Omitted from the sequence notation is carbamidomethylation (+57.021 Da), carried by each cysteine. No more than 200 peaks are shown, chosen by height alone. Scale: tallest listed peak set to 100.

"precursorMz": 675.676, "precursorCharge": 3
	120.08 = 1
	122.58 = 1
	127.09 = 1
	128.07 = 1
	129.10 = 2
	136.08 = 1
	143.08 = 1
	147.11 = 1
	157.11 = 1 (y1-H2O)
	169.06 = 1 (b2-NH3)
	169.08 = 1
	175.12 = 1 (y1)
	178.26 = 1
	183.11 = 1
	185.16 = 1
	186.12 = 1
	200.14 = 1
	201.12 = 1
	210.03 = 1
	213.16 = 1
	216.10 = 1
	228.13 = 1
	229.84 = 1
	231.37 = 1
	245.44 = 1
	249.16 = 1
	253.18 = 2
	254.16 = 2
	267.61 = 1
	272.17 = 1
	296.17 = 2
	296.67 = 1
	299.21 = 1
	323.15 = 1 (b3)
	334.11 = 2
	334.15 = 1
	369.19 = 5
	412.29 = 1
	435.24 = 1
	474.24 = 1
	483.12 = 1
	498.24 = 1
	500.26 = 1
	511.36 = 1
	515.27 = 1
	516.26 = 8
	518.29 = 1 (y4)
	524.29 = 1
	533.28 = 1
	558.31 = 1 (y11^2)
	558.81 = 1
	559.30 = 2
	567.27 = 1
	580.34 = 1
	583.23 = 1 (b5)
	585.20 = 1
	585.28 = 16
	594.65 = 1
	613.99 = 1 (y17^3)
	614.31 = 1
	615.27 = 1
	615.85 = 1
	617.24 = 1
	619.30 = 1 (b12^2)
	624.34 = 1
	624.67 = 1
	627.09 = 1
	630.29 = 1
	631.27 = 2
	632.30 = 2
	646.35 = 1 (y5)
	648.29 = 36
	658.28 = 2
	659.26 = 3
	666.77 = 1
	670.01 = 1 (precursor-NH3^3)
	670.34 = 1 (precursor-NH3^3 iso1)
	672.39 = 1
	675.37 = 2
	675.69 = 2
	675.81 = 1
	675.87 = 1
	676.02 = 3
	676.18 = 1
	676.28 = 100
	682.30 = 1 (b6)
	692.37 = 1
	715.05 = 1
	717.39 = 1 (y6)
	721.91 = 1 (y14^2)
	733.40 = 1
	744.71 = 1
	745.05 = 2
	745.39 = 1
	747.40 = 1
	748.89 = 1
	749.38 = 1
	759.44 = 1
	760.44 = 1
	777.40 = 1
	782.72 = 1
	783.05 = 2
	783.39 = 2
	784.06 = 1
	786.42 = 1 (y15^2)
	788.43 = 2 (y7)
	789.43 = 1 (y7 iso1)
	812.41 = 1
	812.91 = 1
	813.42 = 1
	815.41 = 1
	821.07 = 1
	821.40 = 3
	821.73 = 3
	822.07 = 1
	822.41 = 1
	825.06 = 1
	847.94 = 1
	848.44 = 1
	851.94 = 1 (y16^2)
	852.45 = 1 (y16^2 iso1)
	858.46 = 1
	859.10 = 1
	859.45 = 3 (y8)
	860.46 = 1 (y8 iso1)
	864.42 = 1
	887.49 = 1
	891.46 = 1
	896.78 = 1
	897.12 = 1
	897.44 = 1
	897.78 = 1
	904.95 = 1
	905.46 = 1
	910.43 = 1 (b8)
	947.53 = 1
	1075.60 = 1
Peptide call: ANHMEVLDAGKAAAQTLER (0.90)
Chemical formula: C84H141N27O29S | Share of listed intensity explained: 7% | Bond coverage: 12 of 18 | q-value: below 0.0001 | Protein: Purine nucleoside phosphorylase (Pnp, P23492) | Organism: Mus musculus | Observed mass: 2024.006 Da

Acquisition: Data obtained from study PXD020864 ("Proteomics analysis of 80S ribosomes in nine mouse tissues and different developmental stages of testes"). The sample was prepared from Mus musculus. Recorded for this sample: material: kidney; time: adult; extract: 80S ribosome (monosome) proteins. Protease used: trypsin. Tandem mass spectra were obtained on Orbitrap Fusion Lumos by means of HCD fragmentation.